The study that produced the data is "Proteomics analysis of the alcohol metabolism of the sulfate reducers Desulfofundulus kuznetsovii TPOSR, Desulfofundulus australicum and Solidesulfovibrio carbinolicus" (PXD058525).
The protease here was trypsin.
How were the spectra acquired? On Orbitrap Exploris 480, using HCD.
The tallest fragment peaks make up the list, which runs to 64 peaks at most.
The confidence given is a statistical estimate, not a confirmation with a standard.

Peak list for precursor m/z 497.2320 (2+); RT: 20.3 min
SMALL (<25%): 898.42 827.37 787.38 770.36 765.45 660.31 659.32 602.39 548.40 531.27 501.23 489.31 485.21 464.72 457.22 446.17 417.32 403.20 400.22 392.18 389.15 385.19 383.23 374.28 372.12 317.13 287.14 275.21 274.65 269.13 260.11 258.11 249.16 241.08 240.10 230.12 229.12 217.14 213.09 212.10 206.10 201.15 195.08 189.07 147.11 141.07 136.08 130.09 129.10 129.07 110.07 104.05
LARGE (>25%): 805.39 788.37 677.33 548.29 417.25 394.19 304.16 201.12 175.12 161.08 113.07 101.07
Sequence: GMQEMIER (0.99)
PTMs: none; Formula: C39H68N12O14S2; Calculated mass: 992.4419 Da; Precursor mass error: +7.6 ppm; Explained intensity: 71%; Bonds covered: 6 of 7; Measured neutral mass: 992.449 Da; Residues whose order the peaks leave open: G1-M2
What each peak is: 805.39 [y6], 677.33 [y5], 548.29 [y4], 394.19 [y6-H2O^2], 161.08 [a2], 788.37 [y6-NH3], 101.07 [imm Q], 417.25 [y3], 304.16 [y2], 175.12 [y1], 189.07 [b2], 104.05 [imm M], 659.32 [y5-H2O], 787.38 [y6-H2O], 258.11 [QE internal], 317.13 [b3], 287.14 [y2-NH3], 389.15 [MQE internal], 274.65 [y4^2], 400.22 [y3-NH3], 260.11 [MQ internal], 446.17 [b4], 230.12 [QE-CO internal], 240.10 [QE-H2O internal], 660.31 [y5-NH3], 403.20 [y6^2], 531.27 [y4-NH3]